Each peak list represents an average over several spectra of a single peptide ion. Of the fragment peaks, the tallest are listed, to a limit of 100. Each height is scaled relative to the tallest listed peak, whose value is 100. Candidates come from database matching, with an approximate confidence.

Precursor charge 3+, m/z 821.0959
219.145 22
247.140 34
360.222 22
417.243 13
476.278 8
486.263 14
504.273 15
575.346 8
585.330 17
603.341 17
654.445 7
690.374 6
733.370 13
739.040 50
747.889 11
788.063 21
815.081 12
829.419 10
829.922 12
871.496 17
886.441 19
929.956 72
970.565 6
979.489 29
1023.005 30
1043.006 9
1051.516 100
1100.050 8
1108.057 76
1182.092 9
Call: VFLGSVSNYC[Carbamidomethyl]INHVGC[Carbamidomethyl]PVVVIK
How sure: 99%
Alternatives: nothing close
PTMs: carbamidomethylation on C10 and carbamidomethylation on C16 | Share of listed intensity explained: 94% | Bond coverage: 12 of 21 | Residues whose order the peaks leave open: C10-H13, G15-C16, P17-K22
Annotated peaks: [(219.145, "a2"), (247.140, "b2"), (360.222, "b3"), (417.243, "b4"), (476.278, "a5"), (486.263, "b5-H2O"), (504.273, "b5"), (575.346, "a6"), (585.330, "b6-H2O"), (603.341, "b6"), (654.445, "y6"), (690.374, "b7"), (739.040, "y20^3+"), (747.889, "y13^2+"), (788.063, "y21^3+"), (815.081, "p-H2O^3+"), (829.419, "y14^2+"), (829.922, "y14^2+ isotope"), (871.496, "y8"), (886.441, "y15^2+"), (929.956, "y16^2+"), (970.565, "y9"), (979.489, "y17^2+"), (1023.005, "y18^2+"), (1051.516, "y19^2+"), (1108.057, "y20^2+")]

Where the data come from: The sample analysed here came from Zea mays. Note that fragmentation was by CID.